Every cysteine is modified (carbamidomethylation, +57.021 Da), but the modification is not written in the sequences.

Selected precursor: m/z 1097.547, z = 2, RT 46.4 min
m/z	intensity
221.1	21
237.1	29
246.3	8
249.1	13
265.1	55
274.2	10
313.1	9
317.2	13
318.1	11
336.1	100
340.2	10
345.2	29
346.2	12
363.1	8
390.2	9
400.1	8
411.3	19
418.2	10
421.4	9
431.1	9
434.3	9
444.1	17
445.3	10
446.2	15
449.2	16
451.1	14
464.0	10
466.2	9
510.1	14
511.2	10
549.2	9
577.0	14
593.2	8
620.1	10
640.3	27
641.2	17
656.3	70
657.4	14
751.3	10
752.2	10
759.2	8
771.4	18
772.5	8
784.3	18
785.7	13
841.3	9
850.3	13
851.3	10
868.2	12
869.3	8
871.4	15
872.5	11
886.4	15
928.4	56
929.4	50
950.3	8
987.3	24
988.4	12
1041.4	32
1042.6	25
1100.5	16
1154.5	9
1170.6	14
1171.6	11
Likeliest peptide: TFSDCTGVVGEIGSGSPVVAVR [very high]
Modified residues: only the fixed ones; Calculated mass: 2193.0736 Da; Bond coverage: 13 of 21; Precursor neutral mass: 2193.079 Da; Stretches of unproven order: T1-F2, C5-V8, V9-G10, G15-S16, P17-V18, V21-R22
Assignments: {"221.1": "a2", "249.1": "b2", "274.2": "y2", "336.1": "b3", "345.2": "y3", "444.1": "y4", "451.1": "b4", "593.2": "b5-H2O", "640.3": "y6", "751.3": "b7-H2O", "784.3": "y8", "850.3": "b8-H2O", "868.2": "b8", "869.3": "b8 iso1", "871.4": "y9", "872.5": "y9 iso1", "928.4": "y10", "950.3": "b9-NH3", "1041.4": "y11", "1042.6": "y11 iso1", "1170.6": "y12", "1171.6": "y12 iso1"}

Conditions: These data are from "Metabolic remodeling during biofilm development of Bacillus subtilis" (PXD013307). Sample organism: Bacillus subtilis subsp. subtilis NCIB 3610 = ATCC 6051 = DSM 10. Sample conditions: strain: NCIB 3610; material: pellicle biofilm cells; time: 32 h. Protein cleavage by trypsin. Fragment ions were generated by HCD. MS2 resolution: low (0.5 m/z tolerance).